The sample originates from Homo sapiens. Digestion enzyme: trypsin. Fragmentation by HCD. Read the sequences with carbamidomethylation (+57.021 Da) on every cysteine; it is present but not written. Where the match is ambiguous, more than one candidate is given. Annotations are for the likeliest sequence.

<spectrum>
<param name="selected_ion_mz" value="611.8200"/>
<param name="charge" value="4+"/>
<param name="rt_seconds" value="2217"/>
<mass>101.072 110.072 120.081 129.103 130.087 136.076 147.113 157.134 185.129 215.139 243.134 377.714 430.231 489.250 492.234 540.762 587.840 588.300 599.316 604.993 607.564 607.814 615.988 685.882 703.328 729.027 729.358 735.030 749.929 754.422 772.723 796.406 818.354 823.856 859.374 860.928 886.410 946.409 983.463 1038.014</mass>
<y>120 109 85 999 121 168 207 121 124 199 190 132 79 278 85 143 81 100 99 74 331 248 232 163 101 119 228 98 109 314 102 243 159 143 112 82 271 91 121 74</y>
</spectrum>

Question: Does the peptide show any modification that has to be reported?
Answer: No modifications to list.

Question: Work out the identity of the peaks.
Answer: 147.113 is y1+ | 430.231 is y4+ | 588.300 is y6+ | 703.328 is y7+ | 818.354 is y8+ | 946.409 is y9+ | 615.988 is y17+++ | 1038.014 is y19++ | 735.030 is y20+++ | 772.723 is y21+++ | 599.316 is b5+ | 685.882 is b12++ | 749.929 is b13++ | 129.103 is y1-H2O+ | 130.087 is y1-NH3+ | 607.564 is parent-NH3++++ | 101.072 is immonium Q | 120.081 is immonium F | 607.814 is parent-NH3++++ isotope

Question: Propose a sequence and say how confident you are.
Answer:
1. KIQNDAGVRIQFKQDDGTGPEK (confident)
Probably mixed in: IELQRNPPPNADPNMK, 3+, precursor 611.98. Ions: 243.134 is b2+ | 489.250 is y4+ | 754.422 is b6+ | 886.410 is y8+ | 983.463 is y9+